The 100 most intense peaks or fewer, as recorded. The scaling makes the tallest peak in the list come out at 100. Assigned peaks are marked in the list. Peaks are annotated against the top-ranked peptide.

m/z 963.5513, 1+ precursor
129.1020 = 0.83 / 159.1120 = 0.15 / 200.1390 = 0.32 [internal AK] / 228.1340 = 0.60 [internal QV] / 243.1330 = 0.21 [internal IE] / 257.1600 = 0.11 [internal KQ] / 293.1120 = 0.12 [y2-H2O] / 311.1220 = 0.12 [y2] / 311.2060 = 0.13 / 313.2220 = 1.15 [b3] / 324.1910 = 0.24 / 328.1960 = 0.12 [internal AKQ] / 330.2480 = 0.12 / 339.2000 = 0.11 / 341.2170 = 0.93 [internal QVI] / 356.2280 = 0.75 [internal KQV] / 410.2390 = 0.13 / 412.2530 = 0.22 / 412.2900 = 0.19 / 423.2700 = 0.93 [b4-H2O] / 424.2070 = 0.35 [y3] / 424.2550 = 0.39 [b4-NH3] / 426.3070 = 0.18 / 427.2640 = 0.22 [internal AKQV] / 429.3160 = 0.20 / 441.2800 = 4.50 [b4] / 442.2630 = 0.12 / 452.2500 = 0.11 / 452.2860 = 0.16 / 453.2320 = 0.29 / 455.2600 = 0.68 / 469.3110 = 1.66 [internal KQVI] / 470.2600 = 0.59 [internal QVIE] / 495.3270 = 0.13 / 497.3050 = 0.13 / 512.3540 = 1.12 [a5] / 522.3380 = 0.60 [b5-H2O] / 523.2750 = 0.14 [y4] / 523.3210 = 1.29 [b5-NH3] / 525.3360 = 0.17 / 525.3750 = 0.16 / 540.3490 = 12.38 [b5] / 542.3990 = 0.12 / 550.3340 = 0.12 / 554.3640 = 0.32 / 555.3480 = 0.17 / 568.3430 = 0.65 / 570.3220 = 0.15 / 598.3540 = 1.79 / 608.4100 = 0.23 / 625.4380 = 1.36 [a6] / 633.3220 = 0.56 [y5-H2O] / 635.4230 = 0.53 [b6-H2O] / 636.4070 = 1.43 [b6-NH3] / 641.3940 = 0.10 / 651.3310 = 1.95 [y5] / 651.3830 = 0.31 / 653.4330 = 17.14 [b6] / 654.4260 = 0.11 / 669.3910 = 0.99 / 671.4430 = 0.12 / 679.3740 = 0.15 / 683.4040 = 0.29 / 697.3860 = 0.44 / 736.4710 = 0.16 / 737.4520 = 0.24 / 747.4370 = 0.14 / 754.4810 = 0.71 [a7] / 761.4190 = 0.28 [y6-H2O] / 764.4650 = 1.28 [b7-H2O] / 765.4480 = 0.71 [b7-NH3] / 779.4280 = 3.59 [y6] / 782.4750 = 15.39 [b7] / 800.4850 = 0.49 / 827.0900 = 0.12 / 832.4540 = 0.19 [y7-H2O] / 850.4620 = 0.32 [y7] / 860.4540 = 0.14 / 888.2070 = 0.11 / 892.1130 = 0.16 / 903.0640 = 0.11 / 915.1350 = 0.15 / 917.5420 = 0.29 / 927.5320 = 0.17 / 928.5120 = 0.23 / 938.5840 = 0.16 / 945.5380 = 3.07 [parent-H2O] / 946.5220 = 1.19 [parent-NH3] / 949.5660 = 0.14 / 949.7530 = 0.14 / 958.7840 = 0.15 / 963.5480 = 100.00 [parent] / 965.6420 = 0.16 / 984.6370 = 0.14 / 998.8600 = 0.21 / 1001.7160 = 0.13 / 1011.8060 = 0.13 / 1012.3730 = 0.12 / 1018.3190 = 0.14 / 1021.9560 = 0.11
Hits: {"LAKQVIEY": "firm, 99%"}
Formula: C45H74N10O13 | Backbone bonds with an ion: 7 of 7 | Protein: 26S proteasome non-ATPase regulatory subunit 8 (PSMD8, P48556) | Observed mass: 962.544 Da

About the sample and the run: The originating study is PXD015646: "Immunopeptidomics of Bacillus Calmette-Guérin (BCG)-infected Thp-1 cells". Sample details: organism: Homo sapiens infected with Mycobacterium bovis BCG; strain: THP-1; material: macrophage-like cells (PMA-differentiated); treatment: infection with BCG-GFP; extract: HLA class I-bound peptides (W6/32 immunoprecipitation); fraction: pooled even HPLC fractions. Proteolytic digestion was not part of the sample preparation. Mass spectrometer used: Orbitrap Fusion Lumos.